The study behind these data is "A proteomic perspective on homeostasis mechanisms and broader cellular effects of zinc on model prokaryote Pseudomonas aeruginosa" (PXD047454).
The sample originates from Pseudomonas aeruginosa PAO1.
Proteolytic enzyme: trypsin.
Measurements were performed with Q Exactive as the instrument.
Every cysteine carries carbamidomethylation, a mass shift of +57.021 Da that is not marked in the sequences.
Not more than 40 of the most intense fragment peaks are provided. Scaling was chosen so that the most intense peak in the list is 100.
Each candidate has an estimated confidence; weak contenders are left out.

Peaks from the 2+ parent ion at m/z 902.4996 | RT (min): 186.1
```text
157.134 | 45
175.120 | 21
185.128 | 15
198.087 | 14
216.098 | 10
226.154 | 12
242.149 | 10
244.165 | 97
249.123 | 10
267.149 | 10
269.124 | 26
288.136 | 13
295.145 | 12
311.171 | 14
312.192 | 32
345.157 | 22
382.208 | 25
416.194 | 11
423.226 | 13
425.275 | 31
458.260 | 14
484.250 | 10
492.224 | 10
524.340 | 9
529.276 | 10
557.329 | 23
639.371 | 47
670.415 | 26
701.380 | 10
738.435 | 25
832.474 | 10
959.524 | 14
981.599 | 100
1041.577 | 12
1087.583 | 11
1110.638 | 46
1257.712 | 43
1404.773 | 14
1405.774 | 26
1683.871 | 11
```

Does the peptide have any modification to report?
Modifications to report: none.

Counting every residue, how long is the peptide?
Peptide length = 17 residues.

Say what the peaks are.
y2 244.17
y4 458.26
y5 557.33
y6 670.42
y9 981.60
y10 1110.64
y11 1257.71
y12 1404.77
b2 185.13
b3 242.15
y2-18 226.15
b5-18 382.21
b6-18 529.28
a2 157.13
int GGT-18 198.09
int GGT 216.10
int TF 249.12
int FF-28 267.15
int FF 295.15
int PTI 312.19
int PTIL 425.28
int PTILV 524.34
int PTILVD 639.37

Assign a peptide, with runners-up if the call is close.
ALGGTFFEPTILVDVPK
P(correct): 99%
Next best: nothing close

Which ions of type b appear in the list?
b2 and b3.